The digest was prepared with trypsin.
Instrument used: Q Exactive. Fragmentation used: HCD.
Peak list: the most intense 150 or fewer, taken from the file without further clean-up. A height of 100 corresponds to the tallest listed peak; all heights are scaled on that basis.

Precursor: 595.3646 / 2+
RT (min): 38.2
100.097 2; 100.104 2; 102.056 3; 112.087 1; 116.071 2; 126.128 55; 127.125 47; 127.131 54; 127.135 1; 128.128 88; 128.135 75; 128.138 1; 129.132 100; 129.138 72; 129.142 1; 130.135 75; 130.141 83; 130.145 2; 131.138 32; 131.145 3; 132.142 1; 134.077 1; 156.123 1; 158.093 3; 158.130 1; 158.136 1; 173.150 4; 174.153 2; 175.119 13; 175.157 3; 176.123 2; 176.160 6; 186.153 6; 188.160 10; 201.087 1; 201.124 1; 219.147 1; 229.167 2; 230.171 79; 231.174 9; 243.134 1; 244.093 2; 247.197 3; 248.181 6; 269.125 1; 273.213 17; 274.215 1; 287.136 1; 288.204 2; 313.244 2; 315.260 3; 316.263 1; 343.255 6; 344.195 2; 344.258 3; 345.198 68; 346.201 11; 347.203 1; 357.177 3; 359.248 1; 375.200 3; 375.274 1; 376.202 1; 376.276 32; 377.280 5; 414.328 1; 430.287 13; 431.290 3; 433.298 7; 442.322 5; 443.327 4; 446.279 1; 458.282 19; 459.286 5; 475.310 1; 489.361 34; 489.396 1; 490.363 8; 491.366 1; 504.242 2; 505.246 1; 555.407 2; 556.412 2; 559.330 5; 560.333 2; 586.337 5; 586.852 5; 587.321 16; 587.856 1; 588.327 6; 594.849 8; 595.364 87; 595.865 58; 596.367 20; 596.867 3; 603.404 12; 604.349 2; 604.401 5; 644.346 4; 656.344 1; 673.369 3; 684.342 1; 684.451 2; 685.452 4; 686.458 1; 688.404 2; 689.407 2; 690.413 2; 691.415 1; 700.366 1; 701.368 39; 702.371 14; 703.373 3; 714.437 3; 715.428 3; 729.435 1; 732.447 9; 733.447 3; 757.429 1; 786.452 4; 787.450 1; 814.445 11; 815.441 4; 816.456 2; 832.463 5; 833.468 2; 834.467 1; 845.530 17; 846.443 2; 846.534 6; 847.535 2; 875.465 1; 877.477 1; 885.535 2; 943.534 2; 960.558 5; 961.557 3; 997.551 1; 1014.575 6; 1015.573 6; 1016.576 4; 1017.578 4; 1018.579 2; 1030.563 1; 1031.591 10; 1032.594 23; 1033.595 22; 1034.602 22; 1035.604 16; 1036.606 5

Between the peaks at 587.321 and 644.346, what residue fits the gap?
Gap: 57.025 | Match: glycine (G) | Residue mass: 57.021

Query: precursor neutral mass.
Result 1188.715 Da; calc: (m/z − 1.00728) × 2.

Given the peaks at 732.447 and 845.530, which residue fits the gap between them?
Observed difference: 113.083. Matching residue: leucine or isoleucine (L/I). Residue mass: 113.084.

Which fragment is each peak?
y1 +K(+229.16) at 376.276; y2 +G at 433.298; y4 +GI at 603.404; y5 +E at 732.447; y6 +L at 845.530; b1 +(+229.16)-D at 345.198; b2 +L at 458.282; b3 +E at 587.321; b4 +G at 644.346; b5 +I at 757.429; b6 +G at 814.445; y1-NH3 at 359.248; y5-H2O at 714.437; a2 at 430.287; a3 at 559.330; a5 at 729.435; a6 at 786.452; parent-NH3 2+ at 586.852; parent 2+ at 595.364; int. EGIG at 357.177; E immonium at 102.056; cleaved tag at 230.171; reporter at 126.128; reporter at 127.125; reporter at 127.131; reporter at 127.135; reporter at 128.128; reporter at 128.135; reporter at 128.138; reporter at 129.132; reporter at 129.138; reporter at 129.142; reporter at 130.135; reporter at 130.141; reporter at 130.145; reporter at 131.138; reporter at 131.145; reporter iso1 at 132.142; cleaved tag iso1 at 231.174; b1 iso1 at 346.201; b1 iso2 at 347.203; y1 iso1 at 377.280; a2 iso1 at 431.290; b2 iso1 at 459.286; a3 iso1 at 560.333; b3 iso1 at 588.327; parent 2+ iso1 at 595.865; parent 2+ iso2 at 596.367; parent 2+ iso3 at 596.867; y5 iso1 at 733.447; a6 iso1 at 787.450; b6 iso1 at 815.441; y6 iso1 at 846.534; y6 iso2 at 847.535

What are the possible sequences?
(+229.16)-DLEGIGK(+229.16) (confidence 0.98)
Probable co-eluting peptide: (+229.16)-LVIEEAER, 2+, precursor 594.35. Ions: y1 at 175.119; y3 at 375.200; b2 at 442.322; y4 at 504.242; b3 at 555.407; b4 at 684.451